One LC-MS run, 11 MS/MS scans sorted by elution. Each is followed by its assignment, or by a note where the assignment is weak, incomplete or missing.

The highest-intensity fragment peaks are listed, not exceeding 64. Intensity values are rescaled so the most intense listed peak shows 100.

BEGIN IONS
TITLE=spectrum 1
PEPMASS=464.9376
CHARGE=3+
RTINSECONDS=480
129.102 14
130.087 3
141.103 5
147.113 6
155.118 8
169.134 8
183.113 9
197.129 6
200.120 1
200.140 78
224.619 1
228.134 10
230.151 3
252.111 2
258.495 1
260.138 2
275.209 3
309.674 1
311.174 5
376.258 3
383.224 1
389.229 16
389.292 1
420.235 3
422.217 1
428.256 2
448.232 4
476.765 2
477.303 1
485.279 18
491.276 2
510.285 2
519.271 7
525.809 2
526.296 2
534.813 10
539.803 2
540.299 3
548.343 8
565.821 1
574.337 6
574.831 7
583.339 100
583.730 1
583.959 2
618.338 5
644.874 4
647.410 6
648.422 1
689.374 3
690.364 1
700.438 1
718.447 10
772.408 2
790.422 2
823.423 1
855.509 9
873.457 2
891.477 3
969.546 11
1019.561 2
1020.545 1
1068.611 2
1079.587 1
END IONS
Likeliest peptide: NIPVNHAVATTKK, probability 99%
Modified residues: none; Molecular formula: C61H105N19O18; Calculated mass: 1391.7885 Da; Share of listed intensity explained: 84%
Fragment matches: 129.102 = y1-H2O, 130.087 = y1-NH3, 147.113 = y1, 169.134 = internal PV-CO, 197.129 = internal PV, 200.140 = a2, 228.134 = b2, 230.151 = y4-H2O²⁺, 252.111 = internal NH, 275.209 = y2, 311.174 = internal PVN, 376.258 = y3, 389.229 = y11³⁺, 422.217 = internal VNHA, 428.256 = y8²⁺, 448.232 = internal PVNH, 476.765 = y9-NH3²⁺, 477.303 = y4, 485.279 = y9²⁺, 519.271 = internal PVNHA, 525.809 = y10-H2O²⁺, 526.296 = y10-NH3²⁺, 534.813 = y10²⁺, 548.343 = y5, 574.337 = y11-H2O²⁺, 574.831 = y11-NH3²⁺, 583.339 = y11²⁺, 618.338 = internal PVNHAV, 647.410 = y6, 700.438 = y7-H2O, 718.447 = y7, 855.509 = y8, 969.546 = y9, 1068.611 = y10

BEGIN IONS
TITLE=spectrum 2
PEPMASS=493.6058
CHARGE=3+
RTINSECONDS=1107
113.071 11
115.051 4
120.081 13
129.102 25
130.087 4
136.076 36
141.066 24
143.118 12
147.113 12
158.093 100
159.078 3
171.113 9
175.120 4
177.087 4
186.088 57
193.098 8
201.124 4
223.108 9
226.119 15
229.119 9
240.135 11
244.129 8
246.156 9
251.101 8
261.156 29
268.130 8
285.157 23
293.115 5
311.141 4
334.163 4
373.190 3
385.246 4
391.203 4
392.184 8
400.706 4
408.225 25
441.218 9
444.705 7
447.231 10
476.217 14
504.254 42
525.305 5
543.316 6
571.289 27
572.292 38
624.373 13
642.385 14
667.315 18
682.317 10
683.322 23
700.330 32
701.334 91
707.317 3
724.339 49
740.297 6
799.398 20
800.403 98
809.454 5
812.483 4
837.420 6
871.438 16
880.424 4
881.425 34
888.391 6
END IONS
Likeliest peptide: EKTIAVIGYGSQGR, probability 99%
Modified residues: none; Molecular formula: C64H107N19O21; Calculated mass: 1477.7889 Da; Share of listed intensity explained: 29%
Fragment matches: 136.076 = immonium Y, 158.093 = y1-NH3, 175.120 = y1, 240.135 = b2-H2O, 334.163 = y6²⁺, 385.246 = internal TIAV, 447.231 = y4, 504.254 = y5, 525.305 = b5-H2O, 543.316 = b5, 624.373 = b6-H2O, 642.385 = b6, 667.315 = y6, 707.317 = y7-NH3, 724.339 = y7, 812.483 = b8, 837.420 = y8
Probable second peptide in the scan: NAVEYFNK (2+, m/z 492.74): 147.113 = y1, 186.088 = b2, 261.156 = y2, 285.157 = b3, 408.225 = y3, 571.289 = y4, 700.330 = y5, 799.398 = y6

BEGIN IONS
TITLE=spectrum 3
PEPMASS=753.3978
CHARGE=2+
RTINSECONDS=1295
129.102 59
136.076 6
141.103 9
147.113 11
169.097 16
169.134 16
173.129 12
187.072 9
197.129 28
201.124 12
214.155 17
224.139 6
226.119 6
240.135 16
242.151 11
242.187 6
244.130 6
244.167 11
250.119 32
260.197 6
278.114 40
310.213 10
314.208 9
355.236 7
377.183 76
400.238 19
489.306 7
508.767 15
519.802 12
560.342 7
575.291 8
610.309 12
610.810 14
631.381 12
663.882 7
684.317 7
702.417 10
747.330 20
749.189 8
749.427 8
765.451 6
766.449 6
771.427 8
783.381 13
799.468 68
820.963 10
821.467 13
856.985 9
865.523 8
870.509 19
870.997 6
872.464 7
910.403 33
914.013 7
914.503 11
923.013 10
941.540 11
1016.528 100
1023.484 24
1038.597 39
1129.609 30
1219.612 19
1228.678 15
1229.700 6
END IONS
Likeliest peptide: NYVIPDDVKEVSK, probability 90%
Modified residues: none; Molecular formula: C67H108N16O23; Calculated mass: 1504.7773 Da; Share of listed intensity explained: 37%
Fragment matches: 129.102 = y1-H2O, 136.076 = immonium Y, 147.113 = y1, 250.119 = a2, 278.114 = b2, 310.213 = internal VIP, 377.183 = b3, 508.767 = y9²⁺, 684.317 = internal PDDVKE, 1016.528 = y9, 1129.609 = y10, 1228.678 = y11
Probable second peptide in the scan: GEVPVIYGDGNQTR (2+, m/z 752.88): 187.072 = b2, 575.291 = y5, 910.403 = y8, 1023.484 = y9, 1219.612 = y11

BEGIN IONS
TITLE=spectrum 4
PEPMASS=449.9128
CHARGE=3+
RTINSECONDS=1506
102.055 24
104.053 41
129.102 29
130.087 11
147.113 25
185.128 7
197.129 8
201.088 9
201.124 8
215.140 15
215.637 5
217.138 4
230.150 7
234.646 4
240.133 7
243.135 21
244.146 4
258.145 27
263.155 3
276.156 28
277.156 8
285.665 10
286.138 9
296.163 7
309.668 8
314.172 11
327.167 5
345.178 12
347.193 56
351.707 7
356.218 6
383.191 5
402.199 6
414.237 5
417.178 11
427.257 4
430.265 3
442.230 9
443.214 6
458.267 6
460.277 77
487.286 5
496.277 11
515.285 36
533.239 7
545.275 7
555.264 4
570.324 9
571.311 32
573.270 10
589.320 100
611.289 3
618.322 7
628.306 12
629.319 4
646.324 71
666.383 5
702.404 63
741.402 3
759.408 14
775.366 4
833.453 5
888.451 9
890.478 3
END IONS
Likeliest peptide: TKDIGMLELAEK, probability 99%
Modified residues: none; Molecular formula: C58H102N14O20S; Calculated mass: 1346.7116 Da; Share of listed intensity explained: 81%
Fragment matches: 102.055 = immonium E, 104.053 = immonium M, 129.102 = y1-H2O, 130.087 = y1-NH3, 147.113 = y1, 185.128 = internal LA, 201.088 = internal AE, 215.140 = internal LE-CO, 230.150 = b2, 243.135 = internal LE, 258.145 = b5²⁺, 276.156 = y2, 286.138 = internal DIG, 296.163 = internal ELA-H2O, 314.172 = internal ELA, 327.167 = b3-H2O, 345.178 = b3, 347.193 = y3, 351.707 = y6²⁺, 356.218 = internal LEL, 414.237 = internal KDIG, 417.178 = internal DIGM, 427.257 = internal LELA, 443.214 = internal ELAE, 460.277 = y4, 487.286 = a5, 515.285 = b5, 571.311 = y5-H2O, 589.320 = y5, 646.324 = b6, 702.404 = y6, 741.402 = b7-H2O, 759.408 = b7, 888.451 = b8

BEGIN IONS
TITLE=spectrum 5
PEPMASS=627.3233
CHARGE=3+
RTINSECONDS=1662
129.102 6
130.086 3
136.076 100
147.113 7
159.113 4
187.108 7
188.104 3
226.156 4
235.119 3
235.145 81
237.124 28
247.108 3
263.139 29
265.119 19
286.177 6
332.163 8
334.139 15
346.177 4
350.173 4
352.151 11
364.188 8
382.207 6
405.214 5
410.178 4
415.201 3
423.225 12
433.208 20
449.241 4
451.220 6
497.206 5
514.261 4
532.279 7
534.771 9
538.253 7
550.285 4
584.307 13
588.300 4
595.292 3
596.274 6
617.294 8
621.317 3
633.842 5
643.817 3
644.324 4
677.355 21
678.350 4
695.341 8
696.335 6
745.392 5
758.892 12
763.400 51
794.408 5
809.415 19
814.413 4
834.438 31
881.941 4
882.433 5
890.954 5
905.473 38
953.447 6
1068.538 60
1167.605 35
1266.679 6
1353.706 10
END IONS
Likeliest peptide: VYTYSVVYAAPKDFEK, probability 99%
Modified residues: none; Molecular formula: C90H130N18O26; Calculated mass: 1878.9404 Da; Share of listed intensity explained: 90%
Fragment matches: 129.102 = y1-H2O, 130.086 = y1-NH3, 136.076 = immonium Y, 147.113 = y1, 159.113 = internal SV-CO, 187.108 = internal SV, 226.156 = internal PK, 235.145 = a2, 237.124 = internal YT-CO, 247.108 = internal YT-H2O, 263.139 = b2, 265.119 = internal YT, 286.177 = internal SVV, 332.163 = internal YSV-H2O, 334.139 = internal TYS-H2O, 346.177 = b3-H2O, 350.173 = internal YSV, 352.151 = internal TYS, 364.188 = b3, 382.207 = y6²⁺, 405.214 = y3-H2O, 423.225 = y3, 449.241 = internal YSVV, 451.220 = internal TYSV, 534.771 = y9²⁺, 538.253 = y4, 584.307 = y10²⁺, 596.274 = b5-H2O, 617.294 = internal PKDFE, 621.317 = p-H2O³⁺, 633.842 = y11²⁺, 677.355 = y12²⁺, 695.341 = b6-H2O, 745.392 = y6-H2O, 758.892 = y13²⁺, 763.400 = y6, 794.408 = b7-H2O, 809.415 = y14²⁺, 834.438 = y7, 881.941 = y15-H2O²⁺, 882.433 = y15-NH3²⁺, 890.954 = y15²⁺, 905.473 = y8, 1068.538 = y9, 1167.605 = y10, 1266.679 = y11, 1353.706 = y12

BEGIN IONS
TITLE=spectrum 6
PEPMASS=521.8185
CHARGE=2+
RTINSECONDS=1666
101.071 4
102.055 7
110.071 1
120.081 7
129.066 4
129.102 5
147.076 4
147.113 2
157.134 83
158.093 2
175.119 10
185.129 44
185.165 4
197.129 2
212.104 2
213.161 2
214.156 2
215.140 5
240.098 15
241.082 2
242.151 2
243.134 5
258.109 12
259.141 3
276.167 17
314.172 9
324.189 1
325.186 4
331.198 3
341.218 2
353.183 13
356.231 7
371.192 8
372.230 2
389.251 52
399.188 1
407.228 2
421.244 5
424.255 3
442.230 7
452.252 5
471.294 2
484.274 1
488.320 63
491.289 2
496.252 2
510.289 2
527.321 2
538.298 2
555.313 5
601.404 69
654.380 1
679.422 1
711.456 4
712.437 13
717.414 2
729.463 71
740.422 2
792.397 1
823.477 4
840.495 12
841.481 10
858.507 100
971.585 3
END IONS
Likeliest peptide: ALEQLVLTR, probability 99%
Modified residues: none; Molecular formula: C46H83N13O14; Calculated mass: 1041.6182 Da; Share of listed intensity explained: 91%
Fragment matches: 101.071 = immonium Q, 102.055 = immonium E, 157.134 = a2, 158.093 = y1-NH3, 175.119 = y1, 185.129 = b2, 185.165 = internal LV-CO, 197.129 = internal LT-H2O, 213.161 = internal LV, 214.156 = internal QL-CO, 215.140 = internal LT, 240.098 = internal EQ-H2O, 242.151 = internal QL, 243.134 = internal LE, 258.109 = internal EQ, 259.141 = y2-NH3, 276.167 = y2, 314.172 = b3, 341.218 = internal QLV, 353.183 = internal LEQ-H2O, 356.231 = y6-H2O²⁺, 371.192 = internal LEQ, 389.251 = y3, 421.244 = y7-NH3²⁺, 442.230 = b4, 471.294 = y4-NH3, 484.274 = internal LEQL, 488.320 = y4, 527.321 = a5, 555.313 = b5, 601.404 = y5, 654.380 = b6, 711.456 = y6-H2O, 712.437 = y6-NH3, 729.463 = y6, 840.495 = y7-H2O, 841.481 = y7-NH3, 858.507 = y7, 971.585 = y8

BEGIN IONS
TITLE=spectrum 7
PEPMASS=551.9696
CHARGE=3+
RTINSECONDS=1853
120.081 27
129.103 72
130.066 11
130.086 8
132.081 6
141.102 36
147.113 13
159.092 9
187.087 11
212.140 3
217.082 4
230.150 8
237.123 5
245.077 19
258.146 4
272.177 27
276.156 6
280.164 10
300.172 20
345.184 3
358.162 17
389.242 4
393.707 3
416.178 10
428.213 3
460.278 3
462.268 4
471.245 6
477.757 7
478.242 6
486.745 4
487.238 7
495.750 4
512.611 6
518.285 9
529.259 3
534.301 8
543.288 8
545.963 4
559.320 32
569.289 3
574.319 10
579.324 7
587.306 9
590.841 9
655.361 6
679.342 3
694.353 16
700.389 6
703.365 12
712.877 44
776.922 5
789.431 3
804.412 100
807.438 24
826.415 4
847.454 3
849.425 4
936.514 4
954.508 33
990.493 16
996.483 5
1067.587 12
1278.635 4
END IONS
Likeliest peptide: TKDELLFLDRFEK, probability 99%
Modified residues: none; Molecular formula: C76H120N18O23; Calculated mass: 1652.8774 Da; Share of listed intensity explained: 47%
Fragment matches: 120.081 = immonium F, 129.103 = y1-H2O, 130.086 = y1-NH3, 147.113 = y1, 212.140 = b2-H2O, 230.150 = b2, 258.146 = y2-H2O, 276.156 = y2, 358.162 = internal DEL, 471.245 = internal DELL, 477.757 = y7²⁺, 518.285 = y12³⁺, 534.301 = y8²⁺, 545.963 = p-H2O³⁺, 569.289 = b5-H2O, 579.324 = y4, 587.306 = b5, 590.841 = y9²⁺, 655.361 = y10²⁺, 694.353 = y5, 700.389 = b6, 712.877 = y11²⁺, 776.922 = y12²⁺, 789.431 = y6-H2O, 807.438 = y6, 847.454 = b7, 954.508 = y7, 1067.587 = y8

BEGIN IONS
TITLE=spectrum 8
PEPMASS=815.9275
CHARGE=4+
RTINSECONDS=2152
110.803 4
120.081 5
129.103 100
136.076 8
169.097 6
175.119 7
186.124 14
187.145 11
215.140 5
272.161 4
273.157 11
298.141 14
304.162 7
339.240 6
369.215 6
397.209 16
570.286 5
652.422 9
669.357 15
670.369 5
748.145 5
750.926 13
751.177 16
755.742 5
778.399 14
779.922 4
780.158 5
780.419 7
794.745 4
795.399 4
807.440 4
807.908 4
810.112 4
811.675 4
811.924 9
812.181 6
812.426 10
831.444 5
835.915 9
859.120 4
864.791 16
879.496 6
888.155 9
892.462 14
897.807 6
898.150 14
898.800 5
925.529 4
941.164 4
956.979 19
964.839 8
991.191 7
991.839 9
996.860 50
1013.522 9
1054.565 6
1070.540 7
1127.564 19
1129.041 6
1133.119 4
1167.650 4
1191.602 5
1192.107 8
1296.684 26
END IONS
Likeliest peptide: SGKPAEVPLKNNLEIDTFLNRLTYNEER, probability 90%
Modified residues: none; Molecular formula: C143H230N40O47; Calculated mass: 3259.6837 Da; Share of listed intensity explained: 59%
Fragment matches: 120.081 = immonium F, 136.076 = immonium Y, 169.097 = internal PA, 175.119 = y1, 186.124 = internal GK, 187.145 = internal LT-CO, 215.140 = internal LT, 273.157 = b3, 298.141 = internal PAE, 304.162 = y2, 339.240 = internal PLK, 397.209 = internal PAEV, 570.286 = b6, 669.357 = b7, 778.399 = y12²⁺, 779.922 = y26⁴⁺, 794.745 = y19³⁺, 811.675 = p-NH3⁴⁺, 811.924 = p-NH3⁴⁺ M+1, 812.181 = p-NH3⁴⁺ M+2, 812.426 = p-NH3⁴⁺ M+3, 835.915 = y13²⁺, 864.791 = y21³⁺, 879.496 = b9, 892.462 = y14²⁺, 897.807 = y22³⁺, 898.150 = y22³⁺ M+1, 956.979 = y15²⁺, 996.860 = y25³⁺, 1013.522 = y16²⁺, 1070.540 = y17²⁺, 1127.564 = y18²⁺, 1191.602 = y19²⁺, 1192.107 = y19²⁺ M+1, 1296.684 = y21²⁺

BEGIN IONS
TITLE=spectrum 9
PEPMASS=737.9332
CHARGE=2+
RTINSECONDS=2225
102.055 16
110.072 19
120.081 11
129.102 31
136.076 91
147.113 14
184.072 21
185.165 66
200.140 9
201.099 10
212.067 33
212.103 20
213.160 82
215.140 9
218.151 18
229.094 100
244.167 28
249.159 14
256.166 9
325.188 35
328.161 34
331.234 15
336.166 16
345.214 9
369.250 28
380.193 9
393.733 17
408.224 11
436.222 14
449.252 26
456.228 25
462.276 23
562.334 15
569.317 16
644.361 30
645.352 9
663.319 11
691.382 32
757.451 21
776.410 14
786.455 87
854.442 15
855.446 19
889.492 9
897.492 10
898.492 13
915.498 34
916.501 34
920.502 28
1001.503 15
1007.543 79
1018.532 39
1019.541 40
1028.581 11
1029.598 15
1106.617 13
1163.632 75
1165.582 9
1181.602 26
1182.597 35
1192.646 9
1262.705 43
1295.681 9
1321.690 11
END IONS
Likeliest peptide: VLVGVSYLGELTPK, probability 99%
Modified residues: none; Molecular formula: C69H115N15O20; Calculated mass: 1473.8443 Da; Share of listed intensity explained: 39%
Fragment matches: 102.055 = immonium E, 129.102 = y1-H2O, 136.076 = immonium Y, 147.113 = y1, 185.165 = a2, 213.160 = b2, 244.167 = y2, 256.166 = internal VGV, 345.214 = y3, 369.250 = b4, 644.361 = y6, 757.451 = y7, 920.502 = y8, 1007.543 = y9, 1106.617 = y10, 1163.632 = y11, 1262.705 = y12
Probable second peptide in the scan: NNVPTHLIEYIEPNIMIAK (3+, m/z 737.06): 218.151 = y2, 229.094 = b2, 328.161 = b3, 331.234 = y3, 462.276 = y4, 663.319 = b6, 776.410 = b7, 786.455 = y7, 889.492 = b8, 915.498 = y8, 1018.532 = b9, 1028.581 = y9, 1181.602 = b10

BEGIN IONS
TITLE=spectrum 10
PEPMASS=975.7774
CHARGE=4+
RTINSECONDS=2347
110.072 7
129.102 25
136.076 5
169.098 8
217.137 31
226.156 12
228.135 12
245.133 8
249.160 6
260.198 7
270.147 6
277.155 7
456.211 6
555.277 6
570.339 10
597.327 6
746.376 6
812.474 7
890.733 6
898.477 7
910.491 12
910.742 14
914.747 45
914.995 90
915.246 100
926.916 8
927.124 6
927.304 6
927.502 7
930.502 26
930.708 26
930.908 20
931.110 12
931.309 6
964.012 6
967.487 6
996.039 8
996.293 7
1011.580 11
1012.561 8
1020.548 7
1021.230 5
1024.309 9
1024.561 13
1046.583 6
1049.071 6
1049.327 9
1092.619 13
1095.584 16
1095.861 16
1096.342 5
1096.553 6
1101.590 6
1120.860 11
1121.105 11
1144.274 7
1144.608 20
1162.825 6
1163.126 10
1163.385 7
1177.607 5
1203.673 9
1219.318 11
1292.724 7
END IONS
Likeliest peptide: MIPKEEIMGIFEKYNKDEVTIVTVGSHTSLHILK, probability 60%
Fragment matches: 110.072 = immonium H, 129.102 = y1-H2O, 136.076 = immonium Y, 217.137 = a2, 245.133 = b2, 260.198 = y2, 914.747 = y32⁴⁺, 914.995 = y32⁴⁺ M+1, 915.246 = y32⁴⁺ M+2, 1020.548 = y27³⁺, 1092.619 = y10, 1144.274 = y30³⁺, 1144.608 = y30³⁺ M+1, 1219.318 = y32³⁺

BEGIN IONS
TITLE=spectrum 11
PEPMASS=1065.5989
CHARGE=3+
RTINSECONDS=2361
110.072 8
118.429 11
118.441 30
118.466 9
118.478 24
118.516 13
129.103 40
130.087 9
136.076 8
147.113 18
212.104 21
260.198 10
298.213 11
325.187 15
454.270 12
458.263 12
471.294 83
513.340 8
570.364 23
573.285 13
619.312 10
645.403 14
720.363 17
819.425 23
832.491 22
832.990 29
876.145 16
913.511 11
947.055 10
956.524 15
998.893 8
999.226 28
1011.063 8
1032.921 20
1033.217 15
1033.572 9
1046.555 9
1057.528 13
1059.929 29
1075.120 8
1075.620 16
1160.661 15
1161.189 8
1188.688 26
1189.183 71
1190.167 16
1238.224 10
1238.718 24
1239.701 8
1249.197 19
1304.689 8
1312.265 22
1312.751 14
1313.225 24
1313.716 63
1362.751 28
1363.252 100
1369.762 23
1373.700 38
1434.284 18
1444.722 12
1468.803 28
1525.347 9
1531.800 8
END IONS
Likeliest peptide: VTKEDFVGGLKEVEPSALREVLVEVPNIK, probability 90%
Modified residues: none; Molecular formula: C144H240N36O45; Calculated mass: 3193.7598 Da; Share of listed intensity explained: 53%
Fragment matches: 129.103 = y1-H2O, 130.087 = y1-NH3, 147.113 = y1, 260.198 = y2, 325.187 = internal PNI, 454.270 = y4-NH3, 458.263 = b4, 471.294 = y4, 570.364 = y5, 573.285 = b5, 720.363 = b6, 819.425 = b7, 832.491 = y15²⁺, 832.990 = y15²⁺ M+1, 998.893 = y27³⁺, 1011.063 = y18²⁺, 1046.555 = b10, 1059.929 = p-NH3³⁺, 1075.120 = y19²⁺, 1075.620 = y19²⁺ M+1, 1188.688 = y22²⁺, 1189.183 = y22²⁺ M+1, 1190.167 = b22-H2O²⁺, 1238.224 = y23²⁺, 1238.718 = y23²⁺ M+1, 1239.701 = b23-H2O²⁺, 1304.689 = b24-NH3²⁺, 1313.225 = b24²⁺, 1313.716 = b24²⁺ M+1, 1362.751 = b25²⁺, 1531.800 = b14

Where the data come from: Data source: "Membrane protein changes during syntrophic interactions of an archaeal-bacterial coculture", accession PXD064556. Species listed for the study: Nitratidesulfovibrio vulgaris str. Hildenborough and Methanococcus maripaludis S2. Protein cleavage by trypsin. Acquired on Orbitrap Exploris 480 with HCD.